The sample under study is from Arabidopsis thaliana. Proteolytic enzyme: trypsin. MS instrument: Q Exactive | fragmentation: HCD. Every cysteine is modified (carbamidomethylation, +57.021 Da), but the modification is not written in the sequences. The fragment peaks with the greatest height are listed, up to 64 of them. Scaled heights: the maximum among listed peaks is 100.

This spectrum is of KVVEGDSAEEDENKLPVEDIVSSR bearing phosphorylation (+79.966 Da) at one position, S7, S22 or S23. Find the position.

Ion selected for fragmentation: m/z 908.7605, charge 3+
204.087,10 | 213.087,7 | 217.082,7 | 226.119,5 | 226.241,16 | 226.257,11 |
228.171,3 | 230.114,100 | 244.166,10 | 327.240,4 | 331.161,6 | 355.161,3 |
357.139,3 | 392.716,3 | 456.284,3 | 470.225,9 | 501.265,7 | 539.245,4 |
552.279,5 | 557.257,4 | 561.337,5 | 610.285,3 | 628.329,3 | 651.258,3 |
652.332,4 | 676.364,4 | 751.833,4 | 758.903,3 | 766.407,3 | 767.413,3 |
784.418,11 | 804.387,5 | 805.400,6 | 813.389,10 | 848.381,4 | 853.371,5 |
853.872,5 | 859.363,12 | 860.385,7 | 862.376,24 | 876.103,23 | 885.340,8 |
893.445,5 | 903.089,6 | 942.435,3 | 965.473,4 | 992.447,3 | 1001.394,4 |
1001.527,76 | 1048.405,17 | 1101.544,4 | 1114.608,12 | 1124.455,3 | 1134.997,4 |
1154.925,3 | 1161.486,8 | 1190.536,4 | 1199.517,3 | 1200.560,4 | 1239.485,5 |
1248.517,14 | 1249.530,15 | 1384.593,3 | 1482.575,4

So it is S7: KVVEGDS(+79.97)AEEDENKLPVEDIVSSR. A fit to b15++ at 862.376, y9+ at 1001.527 and y10+ at 1114.608 is obtained with S7 and not with S22. The evidence from b15++ at 862.376, y9+ at 1001.527 and y10+ at 1114.608 fits S7 and not S23.

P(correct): 99%
Fragment assignments: 228.171 -> b2+; 327.240 -> b3+; 456.284 -> b4+; 501.265 -> y9++; 561.337 -> y5+; 628.329 -> b6+; 676.364 -> y6+; 805.400 -> y7+; 813.389 -> b15-H3PO4++; 853.371 -> b15-H2O++; 853.872 -> b15-NH3++; 862.376 -> b15++; 876.103 -> precursor-H3PO4+++; 903.089 -> precursor-NH3+++; 965.473 -> y17++; 1001.527 -> y9+; 1114.608 -> y10+; 1124.455 -> b10+; 1134.997 -> y20++; 1199.517 -> y21++; 1239.485 -> b11+; 1384.593 -> b13-H3PO4+; 1482.575 -> b13+